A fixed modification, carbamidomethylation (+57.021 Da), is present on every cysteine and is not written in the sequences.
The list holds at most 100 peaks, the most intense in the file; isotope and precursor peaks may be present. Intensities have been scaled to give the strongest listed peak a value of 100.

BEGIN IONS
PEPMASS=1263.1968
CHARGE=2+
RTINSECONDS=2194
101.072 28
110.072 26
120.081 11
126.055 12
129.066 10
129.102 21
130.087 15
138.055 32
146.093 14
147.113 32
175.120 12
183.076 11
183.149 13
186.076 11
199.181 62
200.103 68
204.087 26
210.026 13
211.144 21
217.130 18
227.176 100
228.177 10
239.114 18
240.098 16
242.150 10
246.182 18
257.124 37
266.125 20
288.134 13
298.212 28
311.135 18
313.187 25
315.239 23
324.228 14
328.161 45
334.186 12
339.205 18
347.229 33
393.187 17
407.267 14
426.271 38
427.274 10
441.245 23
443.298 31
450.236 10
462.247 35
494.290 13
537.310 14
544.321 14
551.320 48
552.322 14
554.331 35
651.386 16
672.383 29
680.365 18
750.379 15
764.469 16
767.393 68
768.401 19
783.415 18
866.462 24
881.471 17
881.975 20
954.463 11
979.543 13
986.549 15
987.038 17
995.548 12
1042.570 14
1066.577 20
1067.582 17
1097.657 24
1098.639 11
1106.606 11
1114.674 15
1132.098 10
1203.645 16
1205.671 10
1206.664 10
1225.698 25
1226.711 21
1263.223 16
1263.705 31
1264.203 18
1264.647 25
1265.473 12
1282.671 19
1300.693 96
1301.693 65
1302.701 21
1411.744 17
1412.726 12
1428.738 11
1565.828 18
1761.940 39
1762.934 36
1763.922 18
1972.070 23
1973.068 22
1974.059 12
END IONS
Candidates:
- LLAQQPLPVHQPHSLVSEGFTVK [confident, 99%]
Modified residues: none; Chemical formula: C116H185N31O32; Monoisotopic mass: 2524.3802 Da; Mass error: -0.5 ppm; Neutral mass: 2524.379 Da
What each peak is:
ion	m/z
immonium Q	101.07
immonium H	110.07
immonium F	120.08
y1-H2O	129.10
y1-NH3	130.09
y1	147.11
int(PL-CO)	183.15
a2	199.18
int(AQ)	200.10
int(PL)	211.14
b2	227.18
b2 iso1	228.18
y2	246.18
int(QQ)	257.12
int(HQ)	266.13
b3	298.21
int(LAQ)	313.19
int(AQQ)	328.16
int(PVH)	334.19
int(QPL)	339.21
y3	347.23
int(PLPV)	407.27
b4	426.27
b4 iso1	427.27
int(LAQQ)	441.25
int(PVHQ)	462.25
y4	494.29
b5-NH3	537.31
int(PLPVH)	544.32
y5	551.32
y5 iso1	552.32
b5	554.33
b6	651.39
int(PLPVHQ)	672.38
y6	680.37
y7-NH3	750.38
b7	764.47
y7	767.39
y7 iso1	768.40
y14^2+	783.42
y8	866.46
y16^2+	881.47
y16^2+ iso1	881.98
y9	979.54
y18^2+	986.55
y10	1066.58
y10 iso1	1067.58
b10	1097.66
y11	1203.65
b11	1225.70
b11 iso1	1226.71
y12-H2O	1282.67
y12	1300.69
y12 iso1	1301.69
y12 iso2	1302.70
y13-NH3	1411.74
y13	1428.74
y14	1565.83
y16	1761.94
y16 iso1	1762.93
y18	1972.07
y18 iso1	1973.07
y18 iso2	1974.06

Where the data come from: The specimen is from Homo sapiens. Conditions of this sample: material: ejaculated spermatozoa. Digestion: trypsin. Ions fragmented via HCD.